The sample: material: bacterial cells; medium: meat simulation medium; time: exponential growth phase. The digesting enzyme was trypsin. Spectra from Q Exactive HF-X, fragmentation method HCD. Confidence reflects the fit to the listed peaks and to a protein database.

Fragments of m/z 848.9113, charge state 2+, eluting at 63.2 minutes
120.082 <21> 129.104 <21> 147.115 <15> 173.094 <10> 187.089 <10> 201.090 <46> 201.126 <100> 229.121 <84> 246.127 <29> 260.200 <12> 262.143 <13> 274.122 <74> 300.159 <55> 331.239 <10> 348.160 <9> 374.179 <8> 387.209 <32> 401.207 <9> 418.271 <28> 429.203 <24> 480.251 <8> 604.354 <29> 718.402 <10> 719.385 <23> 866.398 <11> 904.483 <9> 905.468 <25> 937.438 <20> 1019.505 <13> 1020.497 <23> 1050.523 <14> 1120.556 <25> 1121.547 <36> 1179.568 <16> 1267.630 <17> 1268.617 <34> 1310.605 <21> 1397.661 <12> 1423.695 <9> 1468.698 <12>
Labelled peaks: 201.13 a2+, 229.12 b2+, 274.12 int. WS, 300.16 b3+, 201.09 int. AE, 1121.55 y9+, 1268.62 y10+, 246.13 int. WS-CO, 604.35 y5+, 418.27 y4+, 905.47 y7+, 429.20 b4+, 719.39 y6+, 1020.50 y8+, 129.10 y1-H2O+, 120.08 imm. F, 147.12 y1+, 260.20 y2+, 1468.70 y12+, 1397.66 y11+, 173.09 int. AE-CO, 331.24 y3+, 348.16 int. AEF, 401.21 a4+
Leading candidate: DIAEFTDWN[+0.9840]WSALK
Estimated confidence: fairly confident, 95%
Theoretical neutral mass: 1695.7781 Da; Intensity explained: 76%; Observed mass: 1695.808 Da; Order taken from the database: D1-I2